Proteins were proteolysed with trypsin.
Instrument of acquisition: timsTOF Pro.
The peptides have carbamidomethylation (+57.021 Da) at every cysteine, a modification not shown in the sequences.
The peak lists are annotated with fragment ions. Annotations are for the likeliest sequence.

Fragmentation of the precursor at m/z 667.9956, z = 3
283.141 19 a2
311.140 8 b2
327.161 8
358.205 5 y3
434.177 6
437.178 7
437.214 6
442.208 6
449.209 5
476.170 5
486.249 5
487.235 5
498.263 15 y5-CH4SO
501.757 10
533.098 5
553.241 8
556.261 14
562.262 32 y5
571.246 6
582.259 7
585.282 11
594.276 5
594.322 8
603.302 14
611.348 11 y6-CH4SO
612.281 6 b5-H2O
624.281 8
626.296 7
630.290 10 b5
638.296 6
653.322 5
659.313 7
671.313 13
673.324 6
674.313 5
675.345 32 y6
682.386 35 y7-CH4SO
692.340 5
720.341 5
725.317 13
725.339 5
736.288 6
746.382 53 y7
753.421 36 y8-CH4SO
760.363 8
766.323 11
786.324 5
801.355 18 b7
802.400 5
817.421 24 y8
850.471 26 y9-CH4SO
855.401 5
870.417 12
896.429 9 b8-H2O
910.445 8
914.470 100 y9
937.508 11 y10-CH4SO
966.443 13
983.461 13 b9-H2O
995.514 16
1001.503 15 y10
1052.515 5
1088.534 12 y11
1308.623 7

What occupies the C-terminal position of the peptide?
Residue: lysine (K).

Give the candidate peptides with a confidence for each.
YFATFGNLSSPAAIM(+15.99)GNPK (prob. 0.99)

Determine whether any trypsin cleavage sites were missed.
None present.

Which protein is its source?
Hemoglobin subunit beta (hbb, P02140, Carassius auratus), residues 41 to 59; number of other genes with the same peptide: 1.